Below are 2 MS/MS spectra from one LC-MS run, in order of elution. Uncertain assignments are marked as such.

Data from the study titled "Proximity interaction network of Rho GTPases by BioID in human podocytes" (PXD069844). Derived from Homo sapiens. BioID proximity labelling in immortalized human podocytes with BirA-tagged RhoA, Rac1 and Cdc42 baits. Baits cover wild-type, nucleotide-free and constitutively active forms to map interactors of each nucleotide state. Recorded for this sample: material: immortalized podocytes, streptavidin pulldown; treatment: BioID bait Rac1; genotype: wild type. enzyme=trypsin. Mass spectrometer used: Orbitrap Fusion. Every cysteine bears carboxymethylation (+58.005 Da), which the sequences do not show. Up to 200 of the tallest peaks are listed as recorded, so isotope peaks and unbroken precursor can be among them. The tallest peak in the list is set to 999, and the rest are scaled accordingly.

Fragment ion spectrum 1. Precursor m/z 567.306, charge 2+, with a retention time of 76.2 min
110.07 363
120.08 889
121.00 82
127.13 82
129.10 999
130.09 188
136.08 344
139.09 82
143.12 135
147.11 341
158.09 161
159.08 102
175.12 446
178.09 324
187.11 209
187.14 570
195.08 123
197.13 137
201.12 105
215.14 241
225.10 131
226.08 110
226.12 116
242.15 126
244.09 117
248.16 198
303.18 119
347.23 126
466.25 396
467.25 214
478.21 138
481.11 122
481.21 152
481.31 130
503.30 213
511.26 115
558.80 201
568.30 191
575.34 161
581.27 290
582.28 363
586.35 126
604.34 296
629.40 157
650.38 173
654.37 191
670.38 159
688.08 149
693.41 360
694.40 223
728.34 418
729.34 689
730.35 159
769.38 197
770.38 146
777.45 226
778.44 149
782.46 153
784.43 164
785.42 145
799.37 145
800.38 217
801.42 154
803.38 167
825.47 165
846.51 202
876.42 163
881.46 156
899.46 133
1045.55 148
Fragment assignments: none
Putative IDs: none found

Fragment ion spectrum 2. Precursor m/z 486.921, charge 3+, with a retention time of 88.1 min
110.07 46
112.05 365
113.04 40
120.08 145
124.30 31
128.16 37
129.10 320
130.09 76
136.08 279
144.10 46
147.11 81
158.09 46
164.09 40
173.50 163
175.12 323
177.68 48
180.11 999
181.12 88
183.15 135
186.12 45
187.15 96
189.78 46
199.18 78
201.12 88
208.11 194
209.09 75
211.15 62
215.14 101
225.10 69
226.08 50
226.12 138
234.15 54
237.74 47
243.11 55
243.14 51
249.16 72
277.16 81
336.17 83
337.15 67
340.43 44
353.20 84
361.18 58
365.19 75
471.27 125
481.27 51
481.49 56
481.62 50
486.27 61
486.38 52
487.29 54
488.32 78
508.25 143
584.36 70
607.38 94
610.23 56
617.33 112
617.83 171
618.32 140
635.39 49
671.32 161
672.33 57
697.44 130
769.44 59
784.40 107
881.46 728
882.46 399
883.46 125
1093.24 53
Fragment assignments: none
Putative IDs: unidentified